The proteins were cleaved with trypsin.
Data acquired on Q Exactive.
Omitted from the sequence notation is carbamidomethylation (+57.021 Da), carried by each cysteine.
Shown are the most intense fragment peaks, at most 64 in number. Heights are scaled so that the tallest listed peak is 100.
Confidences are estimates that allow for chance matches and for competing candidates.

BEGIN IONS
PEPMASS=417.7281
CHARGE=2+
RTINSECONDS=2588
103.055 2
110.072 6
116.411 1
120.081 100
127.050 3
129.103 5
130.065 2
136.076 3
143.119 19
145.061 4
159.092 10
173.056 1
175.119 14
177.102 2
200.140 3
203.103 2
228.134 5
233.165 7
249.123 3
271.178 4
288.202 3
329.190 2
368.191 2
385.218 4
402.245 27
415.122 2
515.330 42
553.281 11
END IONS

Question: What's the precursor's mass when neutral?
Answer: Using (m/z − 1.00728) × 2, the mass is 833.442 Da.

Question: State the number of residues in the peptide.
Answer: 7 residues.

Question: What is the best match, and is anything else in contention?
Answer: DGFINIR, probability 98%

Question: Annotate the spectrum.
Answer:
- 120.081: imm(F)
- 515.330: y4
- 402.245: y3
- 175.119: y1
- 228.134: internal IN
- 385.218: y3-NH3
- 145.061: a2
- 271.178: y2-NH3
- 200.140: internal IN-CO
- 288.202: y2
- 173.056: b2

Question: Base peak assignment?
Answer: Peak at m/z 120.081, assigned imm(F): the immonium ion of phenylalanine.

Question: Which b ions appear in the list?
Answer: b2.

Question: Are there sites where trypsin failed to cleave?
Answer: Zero.